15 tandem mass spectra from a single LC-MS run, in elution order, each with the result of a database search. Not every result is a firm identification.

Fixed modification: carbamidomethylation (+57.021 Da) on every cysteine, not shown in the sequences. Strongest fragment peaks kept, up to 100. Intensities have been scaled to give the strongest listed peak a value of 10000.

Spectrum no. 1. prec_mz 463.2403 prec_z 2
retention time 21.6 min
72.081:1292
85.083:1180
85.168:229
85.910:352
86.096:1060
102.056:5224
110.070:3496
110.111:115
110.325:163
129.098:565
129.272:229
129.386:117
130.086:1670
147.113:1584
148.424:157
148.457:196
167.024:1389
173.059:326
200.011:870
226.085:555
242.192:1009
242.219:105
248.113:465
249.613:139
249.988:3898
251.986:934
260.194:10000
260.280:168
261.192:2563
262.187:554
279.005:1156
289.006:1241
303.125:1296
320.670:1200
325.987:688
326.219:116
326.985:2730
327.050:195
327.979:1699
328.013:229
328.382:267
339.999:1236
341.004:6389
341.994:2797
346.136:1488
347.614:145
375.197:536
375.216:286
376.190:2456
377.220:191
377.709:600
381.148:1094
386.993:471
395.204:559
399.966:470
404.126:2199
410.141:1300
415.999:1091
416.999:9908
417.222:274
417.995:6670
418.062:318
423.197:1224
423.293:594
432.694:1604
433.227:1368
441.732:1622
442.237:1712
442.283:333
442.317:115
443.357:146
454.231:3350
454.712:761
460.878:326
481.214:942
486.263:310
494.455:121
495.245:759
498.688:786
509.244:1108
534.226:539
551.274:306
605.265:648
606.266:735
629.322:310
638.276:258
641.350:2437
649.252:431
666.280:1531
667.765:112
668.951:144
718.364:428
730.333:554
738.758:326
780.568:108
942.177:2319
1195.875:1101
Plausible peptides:
1) (+43.01)-EIHQDIK (0.90)
Precursor mass error: -0.5 ppm | Matched intensity: 28% | Protein's organism: Haloferax mediterranei
Peak labels: 86.096 L/I immonium | 102.056 E immonium | 110.070 H immonium | 130.086 y(1)-NH3 | 147.113 y(1) | 173.059 b(1) | 260.194 y(2) | 320.670 y(5)²⁺ | 375.216 y(3) | 377.220 y(6)²⁺ | 381.148 internal HQD | 395.204 a(3) | 423.197 b(3) | 454.231 p-H2O²⁺ | 486.263 y(4)-NH3 | 534.226 b(4)-NH3 | 649.252 b(5)-NH3 | 666.280 b(5)

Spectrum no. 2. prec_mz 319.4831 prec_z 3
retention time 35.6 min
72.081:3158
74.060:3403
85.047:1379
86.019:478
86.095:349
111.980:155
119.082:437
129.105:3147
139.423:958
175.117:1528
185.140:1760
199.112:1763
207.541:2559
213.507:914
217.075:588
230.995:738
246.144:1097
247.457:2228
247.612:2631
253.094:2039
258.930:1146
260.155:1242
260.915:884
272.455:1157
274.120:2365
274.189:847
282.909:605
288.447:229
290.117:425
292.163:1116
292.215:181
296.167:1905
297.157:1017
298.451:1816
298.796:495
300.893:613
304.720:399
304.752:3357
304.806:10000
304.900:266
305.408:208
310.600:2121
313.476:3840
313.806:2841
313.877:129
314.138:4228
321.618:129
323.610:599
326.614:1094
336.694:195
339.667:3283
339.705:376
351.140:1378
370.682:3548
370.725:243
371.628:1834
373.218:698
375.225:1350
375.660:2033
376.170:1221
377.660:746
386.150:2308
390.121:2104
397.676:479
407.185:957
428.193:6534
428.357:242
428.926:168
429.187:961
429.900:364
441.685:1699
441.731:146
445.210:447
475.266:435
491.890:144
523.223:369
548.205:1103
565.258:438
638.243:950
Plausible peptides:
1) TDIDVTVR with a calcium ion in place of two protons (+37.947 Da); the site is not settled (0.90)
Protein's organism: Haloferax mediterranei
Peak labels: 72.081 V immonium | 74.060 a(1) | 86.095 L/I immonium | 175.117 y(1) | 247.457 y(6)³⁺ | 274.189 y(2) | 313.476 p-H2O³⁺ | 313.806 p-NH3³⁺ | 314.138 y(5)²⁺ | 370.682 y(6)²⁺ | 375.225 y(3) | 428.193 y(7)²⁺

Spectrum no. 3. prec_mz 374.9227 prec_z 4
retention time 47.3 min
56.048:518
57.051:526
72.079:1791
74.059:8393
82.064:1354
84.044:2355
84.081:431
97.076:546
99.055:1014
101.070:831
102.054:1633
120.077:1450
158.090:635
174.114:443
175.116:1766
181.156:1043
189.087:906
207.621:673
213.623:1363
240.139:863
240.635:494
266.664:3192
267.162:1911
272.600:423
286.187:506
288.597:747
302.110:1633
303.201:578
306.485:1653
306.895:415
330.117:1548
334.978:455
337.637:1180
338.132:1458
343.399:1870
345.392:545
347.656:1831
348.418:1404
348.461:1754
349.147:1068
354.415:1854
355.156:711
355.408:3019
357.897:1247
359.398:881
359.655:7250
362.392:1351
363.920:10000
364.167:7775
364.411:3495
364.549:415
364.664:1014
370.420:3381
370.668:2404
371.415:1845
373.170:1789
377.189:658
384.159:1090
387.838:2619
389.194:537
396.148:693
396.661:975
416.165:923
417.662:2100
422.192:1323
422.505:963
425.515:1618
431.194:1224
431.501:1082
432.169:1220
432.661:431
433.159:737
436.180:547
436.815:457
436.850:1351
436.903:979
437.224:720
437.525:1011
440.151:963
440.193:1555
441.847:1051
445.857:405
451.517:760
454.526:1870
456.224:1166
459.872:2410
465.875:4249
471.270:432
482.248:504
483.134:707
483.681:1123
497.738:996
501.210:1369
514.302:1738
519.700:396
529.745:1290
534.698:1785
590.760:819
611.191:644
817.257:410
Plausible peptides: unknown

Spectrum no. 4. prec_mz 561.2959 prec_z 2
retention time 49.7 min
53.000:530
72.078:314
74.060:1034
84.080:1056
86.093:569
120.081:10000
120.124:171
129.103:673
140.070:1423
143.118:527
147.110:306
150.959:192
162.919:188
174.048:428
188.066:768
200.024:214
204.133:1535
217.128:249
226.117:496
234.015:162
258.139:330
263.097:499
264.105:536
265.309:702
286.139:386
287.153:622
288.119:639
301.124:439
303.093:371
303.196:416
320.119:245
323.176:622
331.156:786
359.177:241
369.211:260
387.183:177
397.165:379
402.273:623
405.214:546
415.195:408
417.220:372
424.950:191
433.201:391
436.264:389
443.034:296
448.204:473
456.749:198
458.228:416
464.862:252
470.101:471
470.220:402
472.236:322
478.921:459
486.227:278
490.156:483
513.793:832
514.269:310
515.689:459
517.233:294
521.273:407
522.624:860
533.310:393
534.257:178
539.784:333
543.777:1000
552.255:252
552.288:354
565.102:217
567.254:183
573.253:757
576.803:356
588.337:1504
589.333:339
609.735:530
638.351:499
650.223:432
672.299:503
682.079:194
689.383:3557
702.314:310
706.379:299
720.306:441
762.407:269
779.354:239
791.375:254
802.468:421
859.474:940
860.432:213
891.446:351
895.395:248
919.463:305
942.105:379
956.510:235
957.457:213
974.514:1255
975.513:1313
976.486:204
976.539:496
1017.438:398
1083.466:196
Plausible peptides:
1) FN(+0.98)GLTGEVVGK (0.99)
Precursor mass error: +0.7 ppm | Matched intensity: 50% | Protein's organism: Haloferax mediterranei
Peak labels: 72.078 V immonium | 74.060 T immonium | 84.080 K-NH3 immonium | 120.081 F immonium | 129.103 y(1)-H2O | 147.110 y(1) | 204.133 y(2) | 286.139 internal N(+0.98)GL | 288.119 internal TGE | 303.093 b(3)-NH3 | 320.119 b(3) | 402.273 y(4) | 405.214 a(4) | 415.195 b(4)-H2O | 433.201 b(4) | 517.233 b(5)-NH3 | 534.257 b(5) | 552.288 p-H2O²⁺ | 588.337 y(6) | 689.383 y(7) | 702.314 b(7)-H2O | 720.306 b(7) | 802.468 y(8) | 859.474 y(9) | 956.510 y(10)-H2O | 957.457 b(10)-H2O | 974.514 y(10) | 975.513 y(10) M+1

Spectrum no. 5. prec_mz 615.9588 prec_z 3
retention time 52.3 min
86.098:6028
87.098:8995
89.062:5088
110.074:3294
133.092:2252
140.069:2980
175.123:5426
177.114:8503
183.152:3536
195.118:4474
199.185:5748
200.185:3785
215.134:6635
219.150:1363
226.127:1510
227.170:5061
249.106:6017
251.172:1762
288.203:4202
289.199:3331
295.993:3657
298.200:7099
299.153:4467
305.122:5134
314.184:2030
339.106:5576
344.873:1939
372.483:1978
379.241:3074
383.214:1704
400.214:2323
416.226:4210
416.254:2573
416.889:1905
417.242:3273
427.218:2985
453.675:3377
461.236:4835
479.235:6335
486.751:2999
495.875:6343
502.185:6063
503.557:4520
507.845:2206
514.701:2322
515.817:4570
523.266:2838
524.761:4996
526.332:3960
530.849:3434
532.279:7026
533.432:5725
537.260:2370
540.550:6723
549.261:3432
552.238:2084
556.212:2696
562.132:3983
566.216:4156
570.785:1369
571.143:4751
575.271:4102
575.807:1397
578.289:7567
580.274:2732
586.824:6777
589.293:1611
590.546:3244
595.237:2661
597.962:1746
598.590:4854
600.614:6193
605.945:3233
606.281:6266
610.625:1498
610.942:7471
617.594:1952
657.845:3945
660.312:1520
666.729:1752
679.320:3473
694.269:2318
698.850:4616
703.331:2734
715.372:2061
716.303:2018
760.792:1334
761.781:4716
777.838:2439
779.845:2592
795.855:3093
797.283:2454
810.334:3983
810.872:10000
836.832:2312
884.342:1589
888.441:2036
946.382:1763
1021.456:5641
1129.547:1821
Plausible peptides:
1) LLVGHGAGISENAGDELR and a calcium ion in place of two protons (+37.947 Da), position not fixed by the fragments (0.30)
Peak labels: 86.098 L/I immonium | 110.074 H immonium | 288.203 y(2) | 400.214 y(3)-NH3 | 417.242 y(3) | 514.701 y(9)²⁺ | 532.279 y(4) | 589.293 y(5) | 779.845 b(16)²⁺

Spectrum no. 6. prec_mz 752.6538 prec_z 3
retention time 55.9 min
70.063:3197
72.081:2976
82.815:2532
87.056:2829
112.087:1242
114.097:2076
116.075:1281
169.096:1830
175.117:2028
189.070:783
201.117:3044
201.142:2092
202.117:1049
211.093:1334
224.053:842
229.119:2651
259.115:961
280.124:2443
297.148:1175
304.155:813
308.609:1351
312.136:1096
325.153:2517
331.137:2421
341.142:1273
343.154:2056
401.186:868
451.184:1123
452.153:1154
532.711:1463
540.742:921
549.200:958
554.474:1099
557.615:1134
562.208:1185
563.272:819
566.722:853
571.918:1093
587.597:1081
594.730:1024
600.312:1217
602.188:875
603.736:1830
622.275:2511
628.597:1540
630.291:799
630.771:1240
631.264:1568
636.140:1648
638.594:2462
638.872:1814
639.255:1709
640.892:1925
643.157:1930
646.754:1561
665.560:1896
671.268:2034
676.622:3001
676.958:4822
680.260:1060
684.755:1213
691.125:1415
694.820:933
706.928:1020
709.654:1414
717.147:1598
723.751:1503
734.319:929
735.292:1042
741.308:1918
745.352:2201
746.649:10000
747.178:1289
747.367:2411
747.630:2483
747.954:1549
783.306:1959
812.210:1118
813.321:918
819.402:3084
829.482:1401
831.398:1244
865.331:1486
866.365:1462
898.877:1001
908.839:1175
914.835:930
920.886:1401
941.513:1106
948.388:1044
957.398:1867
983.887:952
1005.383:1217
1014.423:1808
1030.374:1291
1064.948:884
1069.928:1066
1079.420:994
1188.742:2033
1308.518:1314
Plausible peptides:
1) EVNPSADVQQAMEQQTSAER, carrying a calcium ion in place of two protons (+37.947 Da) at an undetermined site (0.40)
Peak labels: 70.063 P immonium | 72.081 V immonium | 87.056 N immonium | 112.087 R-NH3 immonium | 175.117 y(1) | 229.119 b(2) | 325.153 b(3)-H2O | 563.272 y(5) | 694.820 y(12)-H2O²⁺ | 746.649 p-H2O³⁺ | 819.402 y(7) | 948.388 y(17)-H2O²⁺ | 957.398 y(17)²⁺ | 1014.423 y(18)²⁺ | 1308.518 b(12)

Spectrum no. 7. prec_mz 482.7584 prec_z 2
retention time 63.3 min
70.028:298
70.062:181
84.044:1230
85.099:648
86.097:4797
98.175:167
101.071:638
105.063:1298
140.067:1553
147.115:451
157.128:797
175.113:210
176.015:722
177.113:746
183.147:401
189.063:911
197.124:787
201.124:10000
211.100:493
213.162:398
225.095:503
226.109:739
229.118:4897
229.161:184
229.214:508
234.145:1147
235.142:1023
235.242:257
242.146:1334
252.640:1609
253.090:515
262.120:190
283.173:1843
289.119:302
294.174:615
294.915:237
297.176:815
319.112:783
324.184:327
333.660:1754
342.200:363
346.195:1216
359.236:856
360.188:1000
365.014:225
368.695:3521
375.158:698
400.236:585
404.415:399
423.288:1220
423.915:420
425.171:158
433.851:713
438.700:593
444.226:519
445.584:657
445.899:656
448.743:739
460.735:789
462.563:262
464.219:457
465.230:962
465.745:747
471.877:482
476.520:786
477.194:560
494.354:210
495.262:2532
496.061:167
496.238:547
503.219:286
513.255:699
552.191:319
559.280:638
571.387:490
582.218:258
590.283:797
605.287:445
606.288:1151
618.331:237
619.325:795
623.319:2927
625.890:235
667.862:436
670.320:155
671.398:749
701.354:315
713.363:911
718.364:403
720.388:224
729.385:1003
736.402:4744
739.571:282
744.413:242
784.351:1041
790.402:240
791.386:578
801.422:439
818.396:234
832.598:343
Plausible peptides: no peptide assigned

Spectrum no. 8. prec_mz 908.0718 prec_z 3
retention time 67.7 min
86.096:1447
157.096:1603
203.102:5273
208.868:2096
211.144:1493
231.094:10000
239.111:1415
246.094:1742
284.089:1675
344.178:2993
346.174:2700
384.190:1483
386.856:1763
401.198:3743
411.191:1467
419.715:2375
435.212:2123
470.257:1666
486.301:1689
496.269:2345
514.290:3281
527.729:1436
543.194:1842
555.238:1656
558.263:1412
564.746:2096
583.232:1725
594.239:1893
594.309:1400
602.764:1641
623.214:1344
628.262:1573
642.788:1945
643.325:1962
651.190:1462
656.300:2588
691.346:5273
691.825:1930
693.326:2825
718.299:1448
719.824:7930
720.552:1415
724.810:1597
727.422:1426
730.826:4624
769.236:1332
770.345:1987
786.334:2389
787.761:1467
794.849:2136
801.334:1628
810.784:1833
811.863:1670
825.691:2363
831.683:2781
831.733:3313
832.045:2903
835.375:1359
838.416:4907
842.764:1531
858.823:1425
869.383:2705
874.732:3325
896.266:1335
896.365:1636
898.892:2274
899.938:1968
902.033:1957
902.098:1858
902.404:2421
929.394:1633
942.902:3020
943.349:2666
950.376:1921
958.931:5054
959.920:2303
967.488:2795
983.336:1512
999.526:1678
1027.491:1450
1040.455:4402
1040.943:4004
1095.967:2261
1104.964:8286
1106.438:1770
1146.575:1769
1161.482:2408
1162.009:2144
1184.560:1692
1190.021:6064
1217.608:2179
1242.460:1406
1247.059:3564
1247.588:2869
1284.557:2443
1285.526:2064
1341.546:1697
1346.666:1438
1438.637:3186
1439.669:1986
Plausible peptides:
1) TELGIEYQEAQPSASEEFPQYQR with a sodium ion in place of a proton (+21.982 Da); the site is not settled (0.40)
Peak labels: 86.096 L/I immonium | 203.102 a(2) | 231.094 b(2) | 344.178 b(3) | 346.174 y(5)²⁺ | 401.198 b(4) | 411.191 y(6)-NH3²⁺ | 419.715 y(6)²⁺ | 496.269 b(5)-H2O | 514.290 b(5) | 594.309 y(4) | 643.325 b(6) | 691.346 y(5) | 719.824 y(12)²⁺ | 838.416 y(6) | 902.404 p-NH3³⁺ | 958.931 y(16)²⁺ | 1040.455 y(17)²⁺ | 1095.967 y(18)-H2O²⁺ | 1104.964 y(18)²⁺ | 1190.021 y(20)²⁺ | 1284.557 b(11) | 1438.637 y(12)

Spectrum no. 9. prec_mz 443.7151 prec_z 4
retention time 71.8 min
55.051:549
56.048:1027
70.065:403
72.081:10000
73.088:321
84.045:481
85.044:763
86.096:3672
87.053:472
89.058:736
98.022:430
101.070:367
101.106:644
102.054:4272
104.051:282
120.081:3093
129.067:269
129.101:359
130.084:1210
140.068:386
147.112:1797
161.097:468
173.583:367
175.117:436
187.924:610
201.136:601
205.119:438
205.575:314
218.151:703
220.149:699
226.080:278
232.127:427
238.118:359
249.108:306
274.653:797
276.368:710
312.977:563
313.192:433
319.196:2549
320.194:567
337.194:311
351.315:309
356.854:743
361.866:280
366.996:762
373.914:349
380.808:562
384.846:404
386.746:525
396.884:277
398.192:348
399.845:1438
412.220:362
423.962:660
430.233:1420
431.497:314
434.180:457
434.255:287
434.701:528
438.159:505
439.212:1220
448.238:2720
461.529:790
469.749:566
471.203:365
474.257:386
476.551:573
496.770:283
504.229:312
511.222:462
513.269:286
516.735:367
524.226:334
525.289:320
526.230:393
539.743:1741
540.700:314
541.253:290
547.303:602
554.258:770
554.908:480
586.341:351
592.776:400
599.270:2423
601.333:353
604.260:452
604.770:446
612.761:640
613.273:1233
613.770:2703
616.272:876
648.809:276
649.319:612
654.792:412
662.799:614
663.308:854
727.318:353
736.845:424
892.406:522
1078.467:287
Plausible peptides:
1) LLQQLEEEGFVETAK and a calcium ion in place of two protons (+37.947 Da), position not fixed by the fragments (0.90)
Protein's organism: Haloferax mediterranei
Peak labels: 72.081 V immonium | 84.045 E-H2O immonium | 86.096 L/I immonium | 101.070 Q immonium | 101.106 K immonium | 102.054 E immonium | 120.081 F immonium | 129.101 y(1)-H2O | 130.084 y(1)-NH3 | 147.112 y(1) | 218.151 y(2) | 319.196 y(3) | 430.233 y(4)-H2O | 439.212 p-H2O⁴⁺ | 448.238 y(4) | 524.226 y(9)²⁺ | 547.303 y(5) | 892.406 b(7) | 1078.467 b(9)

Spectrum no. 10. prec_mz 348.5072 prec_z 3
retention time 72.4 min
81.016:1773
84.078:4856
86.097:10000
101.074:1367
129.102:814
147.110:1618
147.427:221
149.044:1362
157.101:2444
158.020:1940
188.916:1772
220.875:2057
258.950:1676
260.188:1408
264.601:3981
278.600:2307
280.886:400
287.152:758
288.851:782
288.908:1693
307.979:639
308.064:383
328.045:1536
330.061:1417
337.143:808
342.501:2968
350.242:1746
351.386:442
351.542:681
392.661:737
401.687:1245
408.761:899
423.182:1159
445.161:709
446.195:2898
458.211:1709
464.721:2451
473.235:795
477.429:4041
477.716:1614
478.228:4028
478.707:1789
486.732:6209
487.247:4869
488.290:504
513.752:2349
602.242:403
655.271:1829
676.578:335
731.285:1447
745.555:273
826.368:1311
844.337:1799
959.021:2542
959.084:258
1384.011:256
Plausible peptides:
1) AGLFEVELK and a calcium ion in place of two protons (+37.947 Da), position not fixed by the fragments (0.80)
Peak labels: 86.097 L/I immonium | 129.102 y(1)-H2O | 147.110 y(1) | 342.501 p-H2O³⁺ | 401.687 y(6)²⁺ | 478.228 y(8)-NH3²⁺ | 486.732 y(8)²⁺ | 655.271 b(6)

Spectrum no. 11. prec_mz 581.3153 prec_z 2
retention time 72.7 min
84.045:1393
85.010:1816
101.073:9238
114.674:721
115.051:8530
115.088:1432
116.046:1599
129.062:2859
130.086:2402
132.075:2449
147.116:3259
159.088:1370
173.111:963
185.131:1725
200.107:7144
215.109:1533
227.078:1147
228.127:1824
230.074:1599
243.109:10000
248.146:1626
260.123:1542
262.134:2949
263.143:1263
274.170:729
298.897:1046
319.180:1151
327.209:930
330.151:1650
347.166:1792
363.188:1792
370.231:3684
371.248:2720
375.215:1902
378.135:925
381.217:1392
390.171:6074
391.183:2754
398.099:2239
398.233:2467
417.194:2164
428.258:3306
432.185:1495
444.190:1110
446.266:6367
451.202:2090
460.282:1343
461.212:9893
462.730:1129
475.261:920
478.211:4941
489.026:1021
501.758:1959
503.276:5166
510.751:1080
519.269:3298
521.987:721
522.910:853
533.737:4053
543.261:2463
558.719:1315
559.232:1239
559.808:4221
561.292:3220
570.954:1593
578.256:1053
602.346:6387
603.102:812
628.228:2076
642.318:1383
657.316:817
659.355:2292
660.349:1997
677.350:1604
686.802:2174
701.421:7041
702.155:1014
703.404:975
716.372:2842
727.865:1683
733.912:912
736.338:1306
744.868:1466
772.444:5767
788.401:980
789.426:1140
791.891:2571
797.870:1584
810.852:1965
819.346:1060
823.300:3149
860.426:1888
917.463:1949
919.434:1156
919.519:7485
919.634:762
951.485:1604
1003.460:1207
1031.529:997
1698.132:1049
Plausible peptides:
1) (+43.01)-AQFAVVGAIDK (0.90)
Precursor mass error: -2.5 ppm | Matched intensity: 37% | Protein's organism: Haloferax mediterranei
Peak labels: 84.045 Q-NH3 immonium | 115.051 b(1) | 130.086 y(1)-NH3 | 243.109 b(2) | 390.171 b(3) | 428.258 y(4)-H2O | 444.190 b(4)-NH3 | 446.266 y(4) | 461.212 b(4) | 503.276 y(5) | 543.261 b(5)-NH3 | 602.346 y(6) | 642.318 b(6)-NH3 | 659.355 b(6) | 701.421 y(7) | 716.372 b(7) | 772.444 y(8) | 919.519 y(9)

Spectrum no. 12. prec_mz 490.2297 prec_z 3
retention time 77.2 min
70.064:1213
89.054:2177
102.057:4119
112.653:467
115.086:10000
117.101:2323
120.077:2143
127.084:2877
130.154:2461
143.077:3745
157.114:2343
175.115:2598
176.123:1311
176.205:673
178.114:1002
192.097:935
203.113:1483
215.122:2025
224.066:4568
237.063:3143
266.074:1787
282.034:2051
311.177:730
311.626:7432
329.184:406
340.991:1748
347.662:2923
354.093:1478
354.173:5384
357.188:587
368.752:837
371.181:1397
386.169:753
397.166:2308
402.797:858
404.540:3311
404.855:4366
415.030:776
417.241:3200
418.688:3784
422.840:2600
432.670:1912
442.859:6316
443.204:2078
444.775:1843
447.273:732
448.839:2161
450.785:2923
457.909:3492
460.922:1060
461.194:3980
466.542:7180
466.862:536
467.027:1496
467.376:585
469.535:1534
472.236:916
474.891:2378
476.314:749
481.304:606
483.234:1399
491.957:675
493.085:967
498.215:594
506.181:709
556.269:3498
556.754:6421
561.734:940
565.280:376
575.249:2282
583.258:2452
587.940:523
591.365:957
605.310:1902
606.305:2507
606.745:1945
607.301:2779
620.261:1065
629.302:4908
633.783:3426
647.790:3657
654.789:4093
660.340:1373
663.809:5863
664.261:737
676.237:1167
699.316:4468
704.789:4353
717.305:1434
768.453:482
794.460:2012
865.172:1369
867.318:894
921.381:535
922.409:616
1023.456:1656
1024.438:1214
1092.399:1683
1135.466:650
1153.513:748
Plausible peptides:
1) AADVVQLEGMLER plus a calcium ion in place of two protons (+37.947 Da), site not determined (0.30)
Peak labels: 115.086 a(2) | 175.115 y(1) | 417.241 y(3) | 605.310 y(5) | 654.789 y(11)-H2O²⁺ | 663.809 y(11)²⁺ | 699.316 y(12)²⁺ | 717.305 b(7)-H2O | 921.381 b(9)

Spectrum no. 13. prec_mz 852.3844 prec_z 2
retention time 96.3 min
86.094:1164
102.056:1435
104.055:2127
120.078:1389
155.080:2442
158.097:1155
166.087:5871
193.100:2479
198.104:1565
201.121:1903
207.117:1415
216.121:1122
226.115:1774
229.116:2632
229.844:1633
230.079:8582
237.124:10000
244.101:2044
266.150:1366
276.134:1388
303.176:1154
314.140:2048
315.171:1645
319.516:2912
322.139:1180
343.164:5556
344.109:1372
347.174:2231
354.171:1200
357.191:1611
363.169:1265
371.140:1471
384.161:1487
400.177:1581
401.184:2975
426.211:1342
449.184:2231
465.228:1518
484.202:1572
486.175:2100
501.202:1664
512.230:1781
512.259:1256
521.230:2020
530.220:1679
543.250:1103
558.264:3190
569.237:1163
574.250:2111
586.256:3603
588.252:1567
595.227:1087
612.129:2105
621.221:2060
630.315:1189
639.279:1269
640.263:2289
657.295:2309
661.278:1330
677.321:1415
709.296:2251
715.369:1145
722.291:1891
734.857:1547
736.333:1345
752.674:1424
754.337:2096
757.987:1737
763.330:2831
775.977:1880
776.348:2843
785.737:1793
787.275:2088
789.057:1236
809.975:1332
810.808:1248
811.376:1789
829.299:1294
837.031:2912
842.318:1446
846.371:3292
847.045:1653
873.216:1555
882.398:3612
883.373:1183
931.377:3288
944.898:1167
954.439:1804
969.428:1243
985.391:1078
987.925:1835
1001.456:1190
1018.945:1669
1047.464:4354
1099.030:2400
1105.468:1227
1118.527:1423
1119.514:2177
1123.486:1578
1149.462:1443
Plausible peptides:
1) DNIGWAPTYSSFQAF (0.99)
Precursor mass error: -5.0 ppm | Matched intensity: 33% | Protein's organism: Haloferax mediterranei
Peak labels: 86.094 L/I immonium | 120.078 F immonium | 166.087 y(1) | 230.079 b(2) | 237.124 y(2) | 315.171 a(3) | 322.139 internal SSF | 343.164 b(3) | 347.174 y(3)-H2O | 357.191 internal IGW | 363.169 internal SFQ | 400.177 b(4) | 512.259 y(4) | 558.264 a(5) | 569.237 b(5)-NH3 | 586.256 b(5) | 639.279 b(6)-H2O | 640.263 b(6)-NH3 | 657.295 b(6) | 736.333 b(7)-H2O | 754.337 b(7) | 1001.456 b(9)-NH3 | 1047.464 y(9) | 1118.527 y(10)

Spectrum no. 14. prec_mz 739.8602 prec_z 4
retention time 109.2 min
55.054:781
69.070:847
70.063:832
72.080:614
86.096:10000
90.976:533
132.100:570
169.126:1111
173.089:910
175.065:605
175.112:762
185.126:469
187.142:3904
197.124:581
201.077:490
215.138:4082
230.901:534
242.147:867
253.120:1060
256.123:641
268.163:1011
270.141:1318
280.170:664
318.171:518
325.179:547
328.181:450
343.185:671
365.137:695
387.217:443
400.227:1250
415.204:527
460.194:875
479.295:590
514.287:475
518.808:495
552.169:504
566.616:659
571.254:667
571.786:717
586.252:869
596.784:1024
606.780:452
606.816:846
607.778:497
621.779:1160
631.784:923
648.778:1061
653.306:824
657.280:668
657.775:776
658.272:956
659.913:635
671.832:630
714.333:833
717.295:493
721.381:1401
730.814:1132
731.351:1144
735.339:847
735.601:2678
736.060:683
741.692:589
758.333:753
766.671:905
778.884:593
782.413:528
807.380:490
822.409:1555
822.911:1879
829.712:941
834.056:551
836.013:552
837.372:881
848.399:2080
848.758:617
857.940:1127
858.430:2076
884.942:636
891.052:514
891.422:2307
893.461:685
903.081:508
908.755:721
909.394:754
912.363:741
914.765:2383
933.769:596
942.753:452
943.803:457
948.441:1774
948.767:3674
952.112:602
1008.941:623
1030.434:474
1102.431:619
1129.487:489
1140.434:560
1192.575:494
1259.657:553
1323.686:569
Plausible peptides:
1) ITAEGTSFLDNAASDVLSDLDRPELER plus a sodium ion in place of a proton (+21.982 Da), site not determined (0.40)
Peak labels: 70.063 P immonium | 72.080 V immonium | 86.096 L/I immonium | 187.142 a(2) | 215.138 b(2) | 268.163 b(3)-H2O | 343.185 y(8)³⁺ | 400.227 y(6)²⁺ | 514.287 y(8)²⁺ | 571.786 y(9)²⁺ | 721.381 y(12)²⁺ | 735.601 p-NH3⁴⁺ | 778.884 y(13)²⁺ | 782.413 y(6)-NH3 | 807.380 b(8) | 822.409 y(14)²⁺ | 822.911 y(14)²⁺ M+1 | 857.940 y(15)²⁺ | 884.942 y(16)-NH3²⁺ | 893.461 y(16)²⁺ | 914.765 y(25)³⁺ | 948.441 y(26)³⁺ | 948.767 y(26)³⁺ M+1 | 1192.575 y(21)²⁺

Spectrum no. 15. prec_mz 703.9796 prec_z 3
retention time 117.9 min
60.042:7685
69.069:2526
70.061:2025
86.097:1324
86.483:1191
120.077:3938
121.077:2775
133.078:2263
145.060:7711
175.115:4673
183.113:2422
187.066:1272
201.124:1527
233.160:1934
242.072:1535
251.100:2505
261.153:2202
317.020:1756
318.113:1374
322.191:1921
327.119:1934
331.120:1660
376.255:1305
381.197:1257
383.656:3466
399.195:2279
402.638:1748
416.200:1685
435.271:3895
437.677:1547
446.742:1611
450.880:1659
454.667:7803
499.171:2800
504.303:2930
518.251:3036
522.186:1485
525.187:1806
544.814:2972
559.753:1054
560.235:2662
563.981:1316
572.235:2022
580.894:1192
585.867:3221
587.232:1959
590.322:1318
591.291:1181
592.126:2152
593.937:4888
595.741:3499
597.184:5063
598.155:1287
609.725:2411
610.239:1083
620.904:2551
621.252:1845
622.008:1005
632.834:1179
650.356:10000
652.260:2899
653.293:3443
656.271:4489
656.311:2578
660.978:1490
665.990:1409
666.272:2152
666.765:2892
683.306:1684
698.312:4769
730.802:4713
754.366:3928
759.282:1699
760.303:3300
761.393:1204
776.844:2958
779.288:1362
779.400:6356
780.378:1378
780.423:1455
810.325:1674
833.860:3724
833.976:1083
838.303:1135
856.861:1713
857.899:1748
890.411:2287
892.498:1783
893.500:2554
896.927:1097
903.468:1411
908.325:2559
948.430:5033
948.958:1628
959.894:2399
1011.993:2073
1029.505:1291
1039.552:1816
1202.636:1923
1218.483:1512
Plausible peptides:
1) SGADLDPVDYFIEGGTLFR and a calcium ion in place of two protons (+37.947 Da), position not fixed by the fragments (0.90)
Protein's organism: Haloferax mediterranei
Peak labels: 86.097 L/I immonium | 145.060 b(2) | 175.115 y(1) | 322.191 y(2) | 331.120 b(4) | 381.197 y(7)-H2O²⁺ | 435.271 y(3) | 446.742 y(8)²⁺ | 597.184 b(6) | 650.356 y(6) | 698.312 p-NH3³⁺ | 761.393 y(7)-H2O | 779.400 y(7) | 833.860 y(14)²⁺ | 890.411 y(15)²⁺ | 892.498 y(8) | 908.325 b(9) | 1039.552 y(9) | 1202.636 y(10) | 1218.483 b(11)

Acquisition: Species of origin: Haloferax mediterranei ATCC 33500. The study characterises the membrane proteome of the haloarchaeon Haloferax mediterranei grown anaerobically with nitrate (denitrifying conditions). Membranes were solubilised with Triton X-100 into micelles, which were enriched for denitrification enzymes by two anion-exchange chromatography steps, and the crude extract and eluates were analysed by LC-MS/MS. Protease used: trypsin. The fragments were produced by CID.